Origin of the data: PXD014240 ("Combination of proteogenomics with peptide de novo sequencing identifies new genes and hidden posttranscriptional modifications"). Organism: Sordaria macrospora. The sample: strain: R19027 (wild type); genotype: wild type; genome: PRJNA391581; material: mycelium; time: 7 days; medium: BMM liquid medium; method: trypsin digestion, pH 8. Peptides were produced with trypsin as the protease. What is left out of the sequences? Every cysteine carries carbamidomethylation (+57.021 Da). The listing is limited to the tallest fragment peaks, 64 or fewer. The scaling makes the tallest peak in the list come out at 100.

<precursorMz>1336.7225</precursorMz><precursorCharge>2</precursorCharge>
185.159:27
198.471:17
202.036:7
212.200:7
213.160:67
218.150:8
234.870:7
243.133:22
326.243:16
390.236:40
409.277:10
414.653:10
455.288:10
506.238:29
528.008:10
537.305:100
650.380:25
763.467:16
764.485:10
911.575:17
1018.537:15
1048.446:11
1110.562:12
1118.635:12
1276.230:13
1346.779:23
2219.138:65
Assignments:
213.160: b2
218.150: y2
243.133: internal LE
326.243: b3
390.236: y4
455.288: b4
537.305: y5
650.380: y6
763.467: y7
Proposed peptide: IVLEPSPFSDNQNLQNLLIFTAAK
Conf.: 0.90
PTMs: none
Formula: C122H194N30O37
Precursor mass error: +3.1 ppm
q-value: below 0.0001
Organism: Sordaria macrospora
Order not shown by the fragments: I1-V2, P5-L17, T21-A22, A23-K24